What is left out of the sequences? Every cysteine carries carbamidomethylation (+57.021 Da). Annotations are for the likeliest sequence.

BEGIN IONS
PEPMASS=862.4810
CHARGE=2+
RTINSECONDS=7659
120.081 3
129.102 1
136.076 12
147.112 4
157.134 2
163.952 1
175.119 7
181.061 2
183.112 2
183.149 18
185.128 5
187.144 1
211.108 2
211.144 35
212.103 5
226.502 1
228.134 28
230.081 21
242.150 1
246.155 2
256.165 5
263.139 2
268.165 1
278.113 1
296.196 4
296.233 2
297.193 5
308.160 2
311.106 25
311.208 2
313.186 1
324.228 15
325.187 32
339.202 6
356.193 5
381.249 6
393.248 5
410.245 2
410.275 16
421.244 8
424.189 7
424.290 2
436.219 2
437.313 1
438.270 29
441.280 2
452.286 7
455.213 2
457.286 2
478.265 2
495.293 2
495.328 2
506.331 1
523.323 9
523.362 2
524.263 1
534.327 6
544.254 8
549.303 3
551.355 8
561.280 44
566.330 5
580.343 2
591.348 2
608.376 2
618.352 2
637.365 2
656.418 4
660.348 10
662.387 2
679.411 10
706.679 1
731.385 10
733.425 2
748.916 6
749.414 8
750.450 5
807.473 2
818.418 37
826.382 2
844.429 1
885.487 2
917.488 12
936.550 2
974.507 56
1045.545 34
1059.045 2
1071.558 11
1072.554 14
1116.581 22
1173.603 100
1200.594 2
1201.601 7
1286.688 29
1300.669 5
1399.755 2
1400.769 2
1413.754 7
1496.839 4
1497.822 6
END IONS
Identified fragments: 175.119 is y1 +R | 246.155 is y2 +A | 561.280 is y5 +PM(ox)A | 660.348 is y6 +V | 731.385 is y7 +A | 818.418 is y8 +S | 917.488 is y9 +V | 974.507 is y10 +G | 1045.545 is y11 +A | 1116.581 is y12 +A | 1173.603 is y13 +G | 1286.688 is y14 +I | 748.916 is y16^2 +PL | 228.134 is b2 +IN | 325.187 is b3 +P | 438.270 is b4 +L | 551.355 is b5 +I | 608.376 is b6 +G | 679.411 is b7 +A | 750.450 is b8 +A | 807.473 is b9 +G | 544.254 is y5-17 | 211.108 is b2-17 | 308.160 is b3-17 | 421.244 is b4-17 | 534.327 is b5-17 | 591.348 is b6-17 | 662.387 is b7-17 | 733.425 is b8-17 | 297.193 is a3 | 410.275 is a4 | 523.362 is a5 | 183.149 is int PL-28 | 211.144 is int PL | 212.103 is int NP | 242.150 is int IGA | 268.165 is int AVP | 313.186 is int IGAA | 324.228 is int PLI | 381.249 is int PLIG | 452.286 is int PLIGA | 523.323 is int PLIGAA | 749.414 is y16^2 isotope
Best candidate: INPLIGAAGVSAVPM(ox)AAR (medium) / INPLIGAAGVSAVPMSAR (very low)
More than one sequence is compatible with the scan.

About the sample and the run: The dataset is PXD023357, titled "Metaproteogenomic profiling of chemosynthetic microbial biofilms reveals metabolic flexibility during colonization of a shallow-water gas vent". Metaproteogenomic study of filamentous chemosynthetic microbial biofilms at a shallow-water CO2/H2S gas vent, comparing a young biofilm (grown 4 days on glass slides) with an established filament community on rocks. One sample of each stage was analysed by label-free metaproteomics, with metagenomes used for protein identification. Recorded for this sample: organism: microbial mat metagenome (Epsilon- and Gammaproteobacteria); material: filamentous microbial biofilm; setting: shallow-water marine gas vent, about 3 m depth; extract: total protein, Laemmli buffer and urea, in-gel trypsin digest; method: label-free nanoLC-MS/MS, C18, Q Exactive HF, data-dependent acquisition. Proteins were cut into peptides with trypsin.